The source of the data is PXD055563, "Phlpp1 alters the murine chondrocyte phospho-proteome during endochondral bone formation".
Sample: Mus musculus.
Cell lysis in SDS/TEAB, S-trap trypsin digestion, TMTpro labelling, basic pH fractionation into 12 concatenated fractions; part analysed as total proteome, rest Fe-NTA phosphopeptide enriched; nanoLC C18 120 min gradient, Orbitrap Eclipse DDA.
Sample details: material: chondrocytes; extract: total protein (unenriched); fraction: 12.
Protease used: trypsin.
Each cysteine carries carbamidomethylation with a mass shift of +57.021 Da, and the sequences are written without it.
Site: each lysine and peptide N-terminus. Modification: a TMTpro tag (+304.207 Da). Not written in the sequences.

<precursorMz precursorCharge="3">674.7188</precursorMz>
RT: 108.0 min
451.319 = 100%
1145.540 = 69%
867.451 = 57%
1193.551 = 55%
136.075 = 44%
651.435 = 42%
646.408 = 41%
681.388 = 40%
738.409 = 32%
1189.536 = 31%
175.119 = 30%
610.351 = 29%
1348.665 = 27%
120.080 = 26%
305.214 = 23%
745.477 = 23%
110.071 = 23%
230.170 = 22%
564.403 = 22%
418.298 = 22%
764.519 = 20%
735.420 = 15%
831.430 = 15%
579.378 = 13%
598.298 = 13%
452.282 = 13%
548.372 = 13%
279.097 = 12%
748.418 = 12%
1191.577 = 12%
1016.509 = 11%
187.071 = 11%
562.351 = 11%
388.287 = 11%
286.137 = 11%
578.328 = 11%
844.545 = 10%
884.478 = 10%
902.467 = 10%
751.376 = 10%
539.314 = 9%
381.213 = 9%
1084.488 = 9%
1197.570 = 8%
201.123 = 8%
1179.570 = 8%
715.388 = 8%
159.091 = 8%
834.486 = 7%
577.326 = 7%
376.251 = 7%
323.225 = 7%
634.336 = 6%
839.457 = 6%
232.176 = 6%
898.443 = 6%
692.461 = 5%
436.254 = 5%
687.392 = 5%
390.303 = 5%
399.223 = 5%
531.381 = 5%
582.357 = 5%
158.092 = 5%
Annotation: y1 +K (451.319); y2 +I (564.403); y3 +S (651.435); y4 +L (764.519); b1 +F (452.282); b2 +S (539.314); b3 +A (610.351); b4 +A (681.388); b5 +G (738.409); b6 +E (867.451); b8 +YD (1145.540); a3 (582.357); a6 (839.457); GE internal (187.071); LS internal (201.123); YD internal (279.097); F immonium (120.080); Y immonium (136.075); intact tag (305.214)
Candidate: FSAAGEYDILSIK
Confidence: 99%
Close rivals: none close
PTMs: only the fixed ones; Chemical formula: C81[13C]14H150N16[15N]4O27; Precursor error: +0.8 ppm; Matched intensity: 49%; Bond coverage: 11 of 12; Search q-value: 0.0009; Taxon: Mus musculus; Order taken from the database: Y7-D8